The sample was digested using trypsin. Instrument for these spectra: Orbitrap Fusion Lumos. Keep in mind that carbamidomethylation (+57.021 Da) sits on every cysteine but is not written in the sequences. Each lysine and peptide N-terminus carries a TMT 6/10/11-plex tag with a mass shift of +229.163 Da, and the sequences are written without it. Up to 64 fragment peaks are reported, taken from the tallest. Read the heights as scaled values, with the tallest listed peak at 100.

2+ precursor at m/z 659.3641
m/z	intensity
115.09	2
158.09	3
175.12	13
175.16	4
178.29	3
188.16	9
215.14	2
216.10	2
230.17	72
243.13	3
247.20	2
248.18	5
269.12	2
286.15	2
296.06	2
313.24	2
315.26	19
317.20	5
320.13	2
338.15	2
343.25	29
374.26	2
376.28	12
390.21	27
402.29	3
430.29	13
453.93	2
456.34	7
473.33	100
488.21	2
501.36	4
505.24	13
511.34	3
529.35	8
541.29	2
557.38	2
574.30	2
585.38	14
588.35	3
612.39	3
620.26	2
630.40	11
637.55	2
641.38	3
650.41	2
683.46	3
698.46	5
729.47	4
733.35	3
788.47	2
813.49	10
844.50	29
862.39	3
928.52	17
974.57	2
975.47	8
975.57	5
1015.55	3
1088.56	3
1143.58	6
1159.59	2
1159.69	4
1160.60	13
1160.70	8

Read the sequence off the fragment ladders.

With m/z 659.3641 and charge 2+, the precursor has a neutral mass of 1316.714 Da.

y series (read from the C-terminus; start 19.018, water plus a proton):
y1 175.12: +156.10 = R
y3 390.21: +215.09 = maybe N + T, or Q + S; order not shown
y4 505.24: +115.03 = D
y5 620.26: +115.02 = D
y6 733.35: +113.09 = L/I
y7 862.39: +129.04 = E
y8 975.47: +113.08 = L/I
Remainder from the last y ion to MH+: 342.25 = L/I with the terminal +229.16

b series, read from the N-terminus, beginning at a proton (1.007):
b1 343.25: +342.24 = L/I with the terminal +229.16
b2 456.34: +113.09 = L/I
b3 585.38: +129.04 = E
b4 698.46: +113.08 = L/I
b5 813.49: +115.03 = D
b6 928.52: +115.03 = D
b7 1015.55: +87.03 = S
From the final b ion to the full peptide (MH+, water subtracted): 284.16 = maybe Q + R; order not shown

Joining the ladders at b 1015.55 and y 175.12: 128.06 = Q

Peptide: LIELDDSQR | calculated mass: 1316.714 Da. The mass differences alone cannot distinguish L from I.

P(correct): 99%
Peak labels:
158.09,y1-NH3
175.12,y1
230.17,tag ion
286.15,y2-NH3
315.26,a1
343.25,b1
390.21,y3
456.34,b2
488.21,y4-NH3
505.24,y4
557.38,a3
585.38,b3
620.26,y5
698.46,b4
733.35,y6
813.49,b5
862.39,y7
928.52,b6
975.47,y8
1015.55,b7